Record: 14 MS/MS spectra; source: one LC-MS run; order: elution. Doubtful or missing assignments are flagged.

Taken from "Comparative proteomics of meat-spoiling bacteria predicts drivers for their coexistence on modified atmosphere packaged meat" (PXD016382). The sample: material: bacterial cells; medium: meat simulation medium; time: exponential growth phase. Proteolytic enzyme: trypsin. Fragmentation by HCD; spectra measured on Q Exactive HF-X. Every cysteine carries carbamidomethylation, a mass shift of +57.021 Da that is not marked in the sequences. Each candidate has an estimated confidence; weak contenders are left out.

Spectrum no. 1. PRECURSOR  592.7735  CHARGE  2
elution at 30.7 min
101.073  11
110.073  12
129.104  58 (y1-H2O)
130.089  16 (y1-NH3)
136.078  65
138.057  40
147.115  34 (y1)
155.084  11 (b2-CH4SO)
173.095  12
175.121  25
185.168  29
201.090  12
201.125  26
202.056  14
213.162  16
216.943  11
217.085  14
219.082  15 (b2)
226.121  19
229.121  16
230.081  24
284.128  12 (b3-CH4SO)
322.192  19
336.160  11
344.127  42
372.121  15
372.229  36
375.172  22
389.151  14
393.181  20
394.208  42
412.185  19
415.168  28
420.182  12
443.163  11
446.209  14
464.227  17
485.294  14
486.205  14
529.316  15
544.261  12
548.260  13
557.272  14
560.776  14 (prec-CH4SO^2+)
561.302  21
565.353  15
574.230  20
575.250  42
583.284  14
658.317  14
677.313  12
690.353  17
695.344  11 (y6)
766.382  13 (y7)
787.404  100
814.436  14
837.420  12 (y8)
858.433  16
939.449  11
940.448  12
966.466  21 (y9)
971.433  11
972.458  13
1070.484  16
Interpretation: AM[Oxidation]EAAFSEANK 90%

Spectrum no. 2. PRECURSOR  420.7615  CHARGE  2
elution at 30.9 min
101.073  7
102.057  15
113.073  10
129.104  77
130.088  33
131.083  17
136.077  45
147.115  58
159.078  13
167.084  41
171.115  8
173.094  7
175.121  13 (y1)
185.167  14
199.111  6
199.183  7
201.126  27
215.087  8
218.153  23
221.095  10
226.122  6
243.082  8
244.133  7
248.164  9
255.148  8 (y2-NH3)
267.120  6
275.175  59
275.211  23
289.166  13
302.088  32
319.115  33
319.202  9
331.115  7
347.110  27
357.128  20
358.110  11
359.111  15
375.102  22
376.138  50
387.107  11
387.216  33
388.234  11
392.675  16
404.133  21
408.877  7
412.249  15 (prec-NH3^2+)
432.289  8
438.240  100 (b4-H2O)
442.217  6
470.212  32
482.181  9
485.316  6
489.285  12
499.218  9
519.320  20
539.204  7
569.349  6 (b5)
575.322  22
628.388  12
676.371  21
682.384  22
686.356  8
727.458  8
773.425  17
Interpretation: RIEGLPR 80%

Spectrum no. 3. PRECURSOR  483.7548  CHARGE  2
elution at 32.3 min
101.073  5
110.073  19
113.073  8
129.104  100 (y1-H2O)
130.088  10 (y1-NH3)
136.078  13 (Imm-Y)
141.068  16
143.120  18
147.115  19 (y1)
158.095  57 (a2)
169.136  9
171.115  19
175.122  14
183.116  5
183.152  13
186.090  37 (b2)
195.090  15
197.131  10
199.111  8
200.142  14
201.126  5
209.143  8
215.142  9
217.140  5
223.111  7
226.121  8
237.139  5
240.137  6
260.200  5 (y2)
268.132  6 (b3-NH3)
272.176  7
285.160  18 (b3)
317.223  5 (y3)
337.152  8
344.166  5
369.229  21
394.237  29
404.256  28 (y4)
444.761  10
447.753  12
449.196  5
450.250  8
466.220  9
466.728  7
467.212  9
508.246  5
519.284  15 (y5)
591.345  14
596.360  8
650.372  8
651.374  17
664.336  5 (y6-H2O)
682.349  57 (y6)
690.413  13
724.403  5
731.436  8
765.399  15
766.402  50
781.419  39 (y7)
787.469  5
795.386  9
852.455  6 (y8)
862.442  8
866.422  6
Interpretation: NAVYDSGIK 99%

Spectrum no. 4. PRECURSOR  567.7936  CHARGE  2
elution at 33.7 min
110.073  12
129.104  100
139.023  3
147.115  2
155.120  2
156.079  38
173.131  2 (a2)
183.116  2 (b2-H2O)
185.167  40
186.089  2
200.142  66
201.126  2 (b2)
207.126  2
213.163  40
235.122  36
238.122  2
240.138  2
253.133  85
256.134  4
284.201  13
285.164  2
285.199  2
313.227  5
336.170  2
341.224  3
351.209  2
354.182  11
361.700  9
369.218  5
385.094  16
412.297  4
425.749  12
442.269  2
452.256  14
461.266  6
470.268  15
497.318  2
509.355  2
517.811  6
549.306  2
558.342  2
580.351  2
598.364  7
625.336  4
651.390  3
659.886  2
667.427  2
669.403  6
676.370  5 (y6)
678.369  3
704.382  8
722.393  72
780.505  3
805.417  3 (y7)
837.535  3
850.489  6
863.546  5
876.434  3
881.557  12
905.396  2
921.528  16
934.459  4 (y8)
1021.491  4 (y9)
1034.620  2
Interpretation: LSEESAETLR 90%

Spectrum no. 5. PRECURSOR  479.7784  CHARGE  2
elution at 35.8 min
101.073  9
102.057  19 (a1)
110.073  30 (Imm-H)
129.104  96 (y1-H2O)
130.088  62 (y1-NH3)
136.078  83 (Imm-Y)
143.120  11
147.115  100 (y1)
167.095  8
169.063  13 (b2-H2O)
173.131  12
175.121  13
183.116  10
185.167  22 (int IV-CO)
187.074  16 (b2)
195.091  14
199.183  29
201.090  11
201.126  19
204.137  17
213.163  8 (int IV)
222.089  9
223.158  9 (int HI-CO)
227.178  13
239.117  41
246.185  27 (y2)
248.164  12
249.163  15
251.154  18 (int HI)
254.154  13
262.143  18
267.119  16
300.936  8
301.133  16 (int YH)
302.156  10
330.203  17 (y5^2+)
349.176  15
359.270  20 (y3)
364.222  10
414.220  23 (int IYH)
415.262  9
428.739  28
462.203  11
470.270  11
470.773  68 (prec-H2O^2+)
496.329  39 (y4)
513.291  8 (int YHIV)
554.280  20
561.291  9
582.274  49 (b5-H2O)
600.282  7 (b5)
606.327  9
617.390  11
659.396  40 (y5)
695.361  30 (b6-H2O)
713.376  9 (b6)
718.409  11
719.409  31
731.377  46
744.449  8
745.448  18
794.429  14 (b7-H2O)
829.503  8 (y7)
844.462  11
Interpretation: EGIYHIVK 99%

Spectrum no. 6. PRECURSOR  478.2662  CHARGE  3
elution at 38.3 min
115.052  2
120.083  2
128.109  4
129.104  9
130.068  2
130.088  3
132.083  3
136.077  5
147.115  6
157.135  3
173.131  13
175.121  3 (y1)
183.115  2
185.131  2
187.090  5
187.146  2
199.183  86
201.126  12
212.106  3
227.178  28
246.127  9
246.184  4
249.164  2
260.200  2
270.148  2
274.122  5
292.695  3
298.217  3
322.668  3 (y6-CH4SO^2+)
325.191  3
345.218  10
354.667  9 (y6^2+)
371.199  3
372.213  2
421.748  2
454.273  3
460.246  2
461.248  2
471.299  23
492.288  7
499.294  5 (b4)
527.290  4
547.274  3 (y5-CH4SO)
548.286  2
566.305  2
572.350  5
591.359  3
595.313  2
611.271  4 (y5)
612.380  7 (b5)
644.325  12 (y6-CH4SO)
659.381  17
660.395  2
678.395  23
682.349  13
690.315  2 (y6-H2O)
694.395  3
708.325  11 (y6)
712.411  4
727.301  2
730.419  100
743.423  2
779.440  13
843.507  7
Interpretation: IKQEIIPSMM[Oxidation]AR 50%; IKQEIIPSM[Oxidation]MAR 40%
Same sequence; the site is what is uncertain.
Likely co-fragmented peptide: LIASTPNLK, charge 2, m/z 478.80; its peaks: y1 147.115, b2 227.178, y2 260.200, b3 298.217, y4 471.299, y5 572.350, y6 659.381, y7 730.419, y8 843.507

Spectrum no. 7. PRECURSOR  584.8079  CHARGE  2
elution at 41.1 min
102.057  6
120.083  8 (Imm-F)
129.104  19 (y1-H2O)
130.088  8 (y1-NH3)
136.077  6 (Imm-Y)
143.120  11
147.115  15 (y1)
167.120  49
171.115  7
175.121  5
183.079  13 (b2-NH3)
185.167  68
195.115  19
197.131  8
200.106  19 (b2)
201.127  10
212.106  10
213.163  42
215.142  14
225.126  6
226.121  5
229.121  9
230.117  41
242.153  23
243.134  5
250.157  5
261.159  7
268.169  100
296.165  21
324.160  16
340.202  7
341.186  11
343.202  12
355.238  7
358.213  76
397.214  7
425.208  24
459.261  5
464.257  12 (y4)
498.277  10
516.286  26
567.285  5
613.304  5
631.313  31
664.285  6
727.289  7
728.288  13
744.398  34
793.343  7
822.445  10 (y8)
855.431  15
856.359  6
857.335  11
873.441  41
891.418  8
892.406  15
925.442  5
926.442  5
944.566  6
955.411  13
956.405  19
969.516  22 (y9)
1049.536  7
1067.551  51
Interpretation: AQFSSAIGPYK 90%

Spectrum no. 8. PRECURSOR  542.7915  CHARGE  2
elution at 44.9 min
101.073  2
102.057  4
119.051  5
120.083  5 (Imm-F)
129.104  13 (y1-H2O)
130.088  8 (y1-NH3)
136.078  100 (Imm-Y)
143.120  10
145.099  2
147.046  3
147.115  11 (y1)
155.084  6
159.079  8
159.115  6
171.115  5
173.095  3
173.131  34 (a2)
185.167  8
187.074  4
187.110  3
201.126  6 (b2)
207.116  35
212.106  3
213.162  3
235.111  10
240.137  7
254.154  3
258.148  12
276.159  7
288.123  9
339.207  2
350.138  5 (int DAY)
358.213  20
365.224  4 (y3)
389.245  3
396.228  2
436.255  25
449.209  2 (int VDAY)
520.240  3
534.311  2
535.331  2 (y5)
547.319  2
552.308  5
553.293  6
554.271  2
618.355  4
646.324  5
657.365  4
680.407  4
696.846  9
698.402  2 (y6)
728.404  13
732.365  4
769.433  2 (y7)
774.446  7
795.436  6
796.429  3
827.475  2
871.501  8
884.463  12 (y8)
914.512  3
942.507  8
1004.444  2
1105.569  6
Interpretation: TVDAYVAFAK 90%
Likely co-fragmented peptide: YATGEYFDKYIEK, charge 3, m/z 542.94; its peaks: b2 235.111, y2 276.159, y3 389.245, y4 552.308, y5 680.407, y6 795.436, y7 942.507, y8 1105.569

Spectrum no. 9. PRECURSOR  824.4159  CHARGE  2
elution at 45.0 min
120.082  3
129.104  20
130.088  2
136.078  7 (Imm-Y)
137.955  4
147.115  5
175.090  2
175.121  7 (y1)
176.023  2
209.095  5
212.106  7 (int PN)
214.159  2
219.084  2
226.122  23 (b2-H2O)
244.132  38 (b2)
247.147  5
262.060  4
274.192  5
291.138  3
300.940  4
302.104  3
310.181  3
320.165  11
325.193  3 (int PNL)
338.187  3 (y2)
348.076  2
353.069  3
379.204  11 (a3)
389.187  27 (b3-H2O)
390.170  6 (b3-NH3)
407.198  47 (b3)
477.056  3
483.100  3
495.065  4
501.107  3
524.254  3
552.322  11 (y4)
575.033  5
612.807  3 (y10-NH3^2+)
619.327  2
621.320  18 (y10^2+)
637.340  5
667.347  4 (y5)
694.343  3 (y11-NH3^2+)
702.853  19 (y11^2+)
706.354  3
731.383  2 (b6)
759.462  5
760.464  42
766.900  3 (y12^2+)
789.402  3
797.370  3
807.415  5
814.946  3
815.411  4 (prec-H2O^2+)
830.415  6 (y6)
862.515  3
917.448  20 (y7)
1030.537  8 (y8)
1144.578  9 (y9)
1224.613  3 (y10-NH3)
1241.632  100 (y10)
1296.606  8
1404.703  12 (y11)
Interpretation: DKYPNLSYDTIYR 99%

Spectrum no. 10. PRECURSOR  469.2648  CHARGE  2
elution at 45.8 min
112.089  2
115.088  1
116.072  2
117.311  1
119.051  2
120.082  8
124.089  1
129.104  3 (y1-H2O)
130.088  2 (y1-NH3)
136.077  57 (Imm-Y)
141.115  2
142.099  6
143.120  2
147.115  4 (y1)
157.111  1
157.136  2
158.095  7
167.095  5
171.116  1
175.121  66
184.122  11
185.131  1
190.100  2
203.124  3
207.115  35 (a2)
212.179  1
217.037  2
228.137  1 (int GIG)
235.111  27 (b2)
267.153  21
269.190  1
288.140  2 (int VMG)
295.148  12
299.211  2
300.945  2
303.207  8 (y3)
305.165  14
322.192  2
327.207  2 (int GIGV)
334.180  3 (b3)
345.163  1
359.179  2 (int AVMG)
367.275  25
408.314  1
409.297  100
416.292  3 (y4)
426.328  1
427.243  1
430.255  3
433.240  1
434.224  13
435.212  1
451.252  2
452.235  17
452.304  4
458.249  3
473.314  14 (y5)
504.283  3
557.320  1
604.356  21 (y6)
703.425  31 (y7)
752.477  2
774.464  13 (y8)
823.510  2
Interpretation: YAVMGIGVK 90%

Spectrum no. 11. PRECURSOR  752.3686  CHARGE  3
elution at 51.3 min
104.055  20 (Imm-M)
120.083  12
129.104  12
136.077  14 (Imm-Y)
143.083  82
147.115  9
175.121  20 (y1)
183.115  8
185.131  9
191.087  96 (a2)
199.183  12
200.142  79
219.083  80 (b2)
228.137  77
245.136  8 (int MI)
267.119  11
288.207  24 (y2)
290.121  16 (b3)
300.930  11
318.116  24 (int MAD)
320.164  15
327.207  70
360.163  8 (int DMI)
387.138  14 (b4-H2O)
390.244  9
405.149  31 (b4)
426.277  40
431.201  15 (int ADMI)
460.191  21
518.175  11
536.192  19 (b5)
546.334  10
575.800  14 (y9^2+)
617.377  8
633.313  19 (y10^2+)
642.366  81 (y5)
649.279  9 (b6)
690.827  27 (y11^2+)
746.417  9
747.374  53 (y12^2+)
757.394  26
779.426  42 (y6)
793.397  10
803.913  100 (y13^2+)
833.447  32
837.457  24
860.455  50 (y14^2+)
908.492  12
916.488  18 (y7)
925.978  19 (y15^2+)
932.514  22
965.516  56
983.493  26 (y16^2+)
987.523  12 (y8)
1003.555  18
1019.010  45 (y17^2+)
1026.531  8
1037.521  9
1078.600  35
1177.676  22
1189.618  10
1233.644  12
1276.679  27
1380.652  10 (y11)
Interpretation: SMADMIIIDDYAHHPQEIR 99%

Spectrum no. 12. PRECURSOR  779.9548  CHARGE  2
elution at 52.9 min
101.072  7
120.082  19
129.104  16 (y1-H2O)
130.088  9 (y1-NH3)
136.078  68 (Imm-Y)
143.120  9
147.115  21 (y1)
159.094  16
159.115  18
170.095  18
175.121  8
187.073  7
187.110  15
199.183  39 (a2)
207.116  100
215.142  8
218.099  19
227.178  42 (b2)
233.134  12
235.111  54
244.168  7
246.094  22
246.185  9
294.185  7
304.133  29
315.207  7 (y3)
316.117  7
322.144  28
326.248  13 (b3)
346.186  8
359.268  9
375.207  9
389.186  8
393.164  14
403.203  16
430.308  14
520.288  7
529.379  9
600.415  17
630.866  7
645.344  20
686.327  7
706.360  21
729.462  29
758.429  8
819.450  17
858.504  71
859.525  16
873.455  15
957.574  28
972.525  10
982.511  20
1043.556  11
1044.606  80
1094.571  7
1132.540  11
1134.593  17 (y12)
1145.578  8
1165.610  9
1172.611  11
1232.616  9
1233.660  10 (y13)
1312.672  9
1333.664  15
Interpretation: LIVVGGAGSLYVDPAK 90%
Likely co-fragmented peptide: M[Oxidation]LQEAVDALIDNGR, charge 2, m/z 780.90; its peaks: y1 175.121, y3 346.186, y7 758.429, y8 873.455, y9 972.525, y10 1043.556, y11 1172.611

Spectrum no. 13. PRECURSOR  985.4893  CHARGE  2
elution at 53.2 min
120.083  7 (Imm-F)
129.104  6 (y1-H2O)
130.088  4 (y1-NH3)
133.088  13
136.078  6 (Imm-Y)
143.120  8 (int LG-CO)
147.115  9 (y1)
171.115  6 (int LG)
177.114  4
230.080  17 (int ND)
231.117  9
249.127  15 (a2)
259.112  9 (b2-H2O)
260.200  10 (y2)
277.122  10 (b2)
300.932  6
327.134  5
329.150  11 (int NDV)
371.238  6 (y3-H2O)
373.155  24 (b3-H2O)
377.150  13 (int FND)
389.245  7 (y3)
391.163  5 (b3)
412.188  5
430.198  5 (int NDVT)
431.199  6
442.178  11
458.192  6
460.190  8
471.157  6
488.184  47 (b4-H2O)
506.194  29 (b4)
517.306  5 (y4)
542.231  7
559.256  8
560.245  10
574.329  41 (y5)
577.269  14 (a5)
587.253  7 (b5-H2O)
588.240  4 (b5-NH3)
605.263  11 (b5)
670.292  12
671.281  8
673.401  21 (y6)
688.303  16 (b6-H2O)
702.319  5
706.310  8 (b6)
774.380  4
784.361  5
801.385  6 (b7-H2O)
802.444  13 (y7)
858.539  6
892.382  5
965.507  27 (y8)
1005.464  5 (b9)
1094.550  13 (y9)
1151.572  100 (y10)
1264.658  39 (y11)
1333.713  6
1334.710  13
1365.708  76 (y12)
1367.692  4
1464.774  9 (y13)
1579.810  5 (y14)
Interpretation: EFNDVTLGEYEVGQEIK 99%

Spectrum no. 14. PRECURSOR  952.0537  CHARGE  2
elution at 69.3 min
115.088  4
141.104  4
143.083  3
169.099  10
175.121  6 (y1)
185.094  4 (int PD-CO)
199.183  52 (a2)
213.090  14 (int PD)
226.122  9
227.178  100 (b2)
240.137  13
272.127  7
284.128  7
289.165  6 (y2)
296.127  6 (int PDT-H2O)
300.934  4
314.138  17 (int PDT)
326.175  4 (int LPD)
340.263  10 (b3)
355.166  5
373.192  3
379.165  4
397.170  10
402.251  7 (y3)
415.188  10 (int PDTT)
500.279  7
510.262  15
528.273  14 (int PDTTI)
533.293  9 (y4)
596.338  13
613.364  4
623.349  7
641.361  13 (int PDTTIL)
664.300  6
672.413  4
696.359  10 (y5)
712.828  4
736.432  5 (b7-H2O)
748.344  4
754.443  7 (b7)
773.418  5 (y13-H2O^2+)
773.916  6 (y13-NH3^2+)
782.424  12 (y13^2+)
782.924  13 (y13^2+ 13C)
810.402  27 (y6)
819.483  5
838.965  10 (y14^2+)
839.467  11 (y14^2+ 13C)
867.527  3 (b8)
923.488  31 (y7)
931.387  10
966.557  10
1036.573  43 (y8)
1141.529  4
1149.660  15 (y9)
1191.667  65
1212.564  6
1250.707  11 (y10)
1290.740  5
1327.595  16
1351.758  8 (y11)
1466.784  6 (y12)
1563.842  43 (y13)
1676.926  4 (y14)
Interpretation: IILPDTTILLNYMLNR 99%
Likely co-fragmented peptide: FVWHMDDPLADPAAVPQFFLAEIAR, charge 3, m/z 952.82; its peaks: y6 672.413, y7 819.483, b7 931.387, y8 966.557, b9 1141.529, y10 1191.667, b10 1212.564, y11 1290.740, b11 1327.595